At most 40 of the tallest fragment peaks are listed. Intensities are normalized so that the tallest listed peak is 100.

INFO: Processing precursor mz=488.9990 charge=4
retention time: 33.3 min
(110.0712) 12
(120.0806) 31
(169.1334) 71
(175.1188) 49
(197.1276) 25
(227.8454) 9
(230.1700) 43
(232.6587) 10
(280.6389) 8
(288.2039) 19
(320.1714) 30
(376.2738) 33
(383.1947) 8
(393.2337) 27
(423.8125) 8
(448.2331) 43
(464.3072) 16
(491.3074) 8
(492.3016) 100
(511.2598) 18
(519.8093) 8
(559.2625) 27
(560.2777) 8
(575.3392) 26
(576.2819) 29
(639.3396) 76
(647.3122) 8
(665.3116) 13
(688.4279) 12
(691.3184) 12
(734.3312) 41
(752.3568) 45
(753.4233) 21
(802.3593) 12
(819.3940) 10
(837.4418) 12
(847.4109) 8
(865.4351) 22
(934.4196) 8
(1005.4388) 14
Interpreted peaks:
169.1334 internal PV-CO
175.1188 y1
197.1276 internal PV
230.1700 tag ion
288.2039 y2
383.1947 internal PVAD
393.2337 b1
448.2331 y3
464.3072 a2
492.3016 b2
559.2625 y4-NH3
575.3392 b3-CH4SO
639.3396 b3
691.3184 y5
802.3593 y6-NH3
1005.4388 y8
Rank 1: (tmt)-YVM(ox)LPVADQDQC(cam)IR
Conf.: very strong
Formula: C81[13C]4H138N21[15N]O26S2; Intensity explained: 58%; Backbone bonds with an ion: 8 of 13; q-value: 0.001; From protein: Haptoglobin (HP, P00738); Protein's organism: Homo sapiens; Stretches of unproven order: L4-V6, A7-Q9, D10-Q11

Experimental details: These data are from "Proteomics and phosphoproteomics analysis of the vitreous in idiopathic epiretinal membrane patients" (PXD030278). Sampled organism(s): Homo sapiens. Conditions of this sample: material: vitreous humor. enzyme=trypsin. Tandem mass spectra were obtained on Orbitrap Exploris 480 by means of HCD fragmentation.